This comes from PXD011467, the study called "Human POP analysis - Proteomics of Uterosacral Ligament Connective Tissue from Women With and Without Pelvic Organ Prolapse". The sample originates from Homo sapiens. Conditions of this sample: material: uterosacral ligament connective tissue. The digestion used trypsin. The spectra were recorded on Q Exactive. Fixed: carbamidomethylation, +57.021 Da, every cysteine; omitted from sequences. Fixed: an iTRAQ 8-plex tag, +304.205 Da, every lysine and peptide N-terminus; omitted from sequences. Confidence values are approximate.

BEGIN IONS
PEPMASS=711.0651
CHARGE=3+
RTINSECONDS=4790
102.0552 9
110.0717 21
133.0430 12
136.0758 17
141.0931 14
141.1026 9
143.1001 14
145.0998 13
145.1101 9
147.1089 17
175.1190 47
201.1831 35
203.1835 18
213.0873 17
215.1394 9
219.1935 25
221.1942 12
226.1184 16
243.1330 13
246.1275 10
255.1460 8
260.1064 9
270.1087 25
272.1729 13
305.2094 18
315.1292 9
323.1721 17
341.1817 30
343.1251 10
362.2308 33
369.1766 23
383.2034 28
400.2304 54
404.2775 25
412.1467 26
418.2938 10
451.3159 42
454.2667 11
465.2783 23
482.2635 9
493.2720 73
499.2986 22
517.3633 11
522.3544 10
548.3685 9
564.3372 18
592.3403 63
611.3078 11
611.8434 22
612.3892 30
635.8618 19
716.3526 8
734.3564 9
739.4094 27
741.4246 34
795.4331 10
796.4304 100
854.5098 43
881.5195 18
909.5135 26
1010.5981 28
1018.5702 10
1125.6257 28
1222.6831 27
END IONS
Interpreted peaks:
175.1190: y1 +R
400.2304: y3 +PQ
499.2986: y4 +V
612.3892: y5 +L
741.4246: y6 +E
854.5098: y7 +L
1010.5981: y9 +GV
1125.6257: y10 +D
1222.6831: y11 +P
611.8434: y11²⁺
362.2308: b1 +G
493.2720: b2 +M
592.3403: b3 +V
739.4094: b4 +F
796.4304: b5 +G
909.5135: b6 +I
383.2034: y3-NH3
465.2783: a2
881.5195: a6
213.0873: internal PD
215.1394: internal LE-CO
226.1184: internal PQ
243.1330: internal LE
270.1087: internal PDG
369.1766: internal PDGV
482.2635: internal PDGVL
102.0552: immonium E
Peptide: GMVFGIPDGVLELVPQR (98%)
Elemental formula: C90[13C]7H159N24[15N]O26S; Precursor error: -3.7 ppm; Backbone bonds with an ion: 14 of 16; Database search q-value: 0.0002; Protein: Basement membrane-specific heparan sulfate proteoglycan core protein (HSPG2, P98160); Position in protein: 486-502; Organism: Homo sapiens; Order not fixed by the main ion series: G9-V10, P15-Q16